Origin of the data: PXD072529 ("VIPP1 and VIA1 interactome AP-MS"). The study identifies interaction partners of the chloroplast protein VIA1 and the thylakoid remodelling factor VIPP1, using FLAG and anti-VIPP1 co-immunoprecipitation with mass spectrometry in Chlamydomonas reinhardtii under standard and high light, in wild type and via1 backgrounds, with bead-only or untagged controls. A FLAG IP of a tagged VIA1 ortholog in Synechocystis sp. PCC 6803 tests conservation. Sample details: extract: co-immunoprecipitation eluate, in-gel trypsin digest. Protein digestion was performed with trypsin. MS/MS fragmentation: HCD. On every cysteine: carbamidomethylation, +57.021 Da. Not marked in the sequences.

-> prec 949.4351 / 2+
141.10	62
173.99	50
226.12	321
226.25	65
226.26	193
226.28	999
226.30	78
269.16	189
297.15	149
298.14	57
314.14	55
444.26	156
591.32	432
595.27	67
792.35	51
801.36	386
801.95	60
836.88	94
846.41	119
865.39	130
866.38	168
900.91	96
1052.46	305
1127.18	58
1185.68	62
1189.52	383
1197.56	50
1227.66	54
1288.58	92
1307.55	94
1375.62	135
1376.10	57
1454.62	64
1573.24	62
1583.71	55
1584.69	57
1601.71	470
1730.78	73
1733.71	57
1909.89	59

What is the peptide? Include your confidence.
PAGAPESVHWCDFPATR (confident)

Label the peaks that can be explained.
ion	m/z
y4	444.26
y5	591.32
y7	866.38
y8	1052.46
y9	1189.52
y9++	595.27
y10	1288.58
y11	1375.62
y13	1601.71
y13++	801.36
y14++	836.88
y15++	865.39
y16++	900.91
b3	226.12
b4	297.15
b9	846.41
b12	1307.55
b13	1454.62
y13-H2O	1583.71
y13-NH3	1584.69
y13-H2O++	792.35
a2	141.10
a4	269.16
int. PES	314.14

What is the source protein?
isoleucine--tRNA ligase (CHLRE_16g651750v5, A8J9F3, Chlamydomonas reinhardtii), residues 813 to 829.